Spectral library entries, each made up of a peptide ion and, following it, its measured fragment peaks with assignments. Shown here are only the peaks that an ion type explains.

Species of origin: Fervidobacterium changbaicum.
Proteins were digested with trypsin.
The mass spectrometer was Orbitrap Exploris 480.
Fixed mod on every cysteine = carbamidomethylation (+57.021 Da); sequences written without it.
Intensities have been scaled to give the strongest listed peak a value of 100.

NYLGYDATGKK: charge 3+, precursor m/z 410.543
(129.102,55.1) [y1-H2O];(130.086,7.9) [y1-NH3];(136.076,100.0) [immonium Y];(143.118,5.3) [int(LG-CO)];(147.113,14.3) [y1];(159.077,3.4) [int(TG)];
(171.113,5.8) [int(LG)];(173.092,2.0) [int(AT)];(186.124,12.7) [int(GK)];(187.072,2.0) [int(DA)];(193.097,38.9) [int(GY-CO)];(217.141,3.5) [y4 2+];
(221.092,11.1) [int(GY)];(250.119,48.0) [a2];(252.661,3.1) [y5 2+];(261.086,3.5) [b2-NH3];(275.209,3.9) [y2];(278.113,8.6) [b2];
(279.099,4.1) [int(YD)];(287.173,3.1) [int(TGK)];(310.176,2.7) [y6 2+];(332.230,13.1) [y3];(336.120,6.9) [int(GYD)];(391.199,2.8) [b3];
(391.707,7.0) [y7 2+];(420.216,20.2) [y8 2+];(433.276,20.6) [y4];(476.758,5.2) [y9 2+];(486.305,1.8) [y5-H2O];(504.315,18.3) [y5];
(601.328,3.7) [y6-H2O];(619.341,39.8) [y6];(782.405,10.1) [y7];(821.413,4.6) [y8-H2O];(839.425,31.1) [y8]
Confidence: 99%

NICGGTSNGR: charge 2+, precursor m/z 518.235
(133.043,18.8) [immonium C(cam)];(158.093,4.0) [y1-NH3];(175.119,19.5) [y1];(200.140,100.0) [a2];(228.136,14.6) [b2];(232.143,2.8) [y2];
(275.082,3.3) [int(CGG)];(346.183,4.1) [y3];(388.163,3.6) [b3];(395.668,5.3) [y8-H2O 2+];(404.671,5.5) [y8 2+];(433.218,7.6) [y4];
(534.263,3.1) [y5];(591.287,14.6) [y6];(648.307,42.3) [y7];(790.338,5.4) [y8-H2O];(791.315,6.6) [y8-NH3];(808.337,99.3) [y8]
Confidence: 99%

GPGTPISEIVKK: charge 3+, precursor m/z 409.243
(127.086,38.9) [a2];(129.102,100.0) [y1-H2O];(130.087,13.7) [y1-NH3];(147.113,28.6) [y1];(155.082,25.4) [b2];(212.103,9.2) [b3];
(275.208,15.0) [y2];(285.158,6.8) [a4];(295.141,5.5) [b4-H2O];(313.152,6.7) [b4];(374.275,10.3) [y3];(392.192,11.1) [b5-H2O];
(457.290,14.5) [y8 2+];(487.367,6.8) [y4];(531.306,5.5) [b11-H2O 2+];(616.403,6.2) [y5];(703.438,28.3) [y6];(816.521,9.9) [y7];
(913.563,4.5) [y8]
Confidence: 99%

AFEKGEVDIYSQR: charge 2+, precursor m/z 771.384
(120.081,19.4) [immonium F];(136.076,11.2) [immonium Y];(175.119,17.1) [y1];(191.118,43.5) [a2];(219.113,36.1) [b2];(597.816,25.7) [y10 2+];
(662.318,24.0) [b6];(666.354,30.0) [y5];(781.386,23.9) [y6];(880.463,27.5) [y7];(1009.499,17.3) [y8];(1066.506,100.0) [y9];
(1194.613,14.3) [y10];(1323.654,16.2) [y11]
Confidence: 99%

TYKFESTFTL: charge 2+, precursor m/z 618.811
(120.081,100.0) [immonium F];(132.102,27.1) [y1];(136.075,44.7) [immonium Y];(215.138,20.5) [y2-H2O];(221.130,6.3) [int(TF-CO)];(233.149,53.7) [y2];
(237.122,33.3) [a2];(249.123,9.7) [int(TF)];(362.206,6.1) [y3-H2O];(405.214,6.8) [int(KFE)];(540.285,5.4) [b4];(669.322,6.6) [b5];
(839.391,8.9) [b7-H2O];(857.407,8.2) [b7];(972.511,8.6) [y8];(1004.463,7.6) [b8]
Confidence: 99%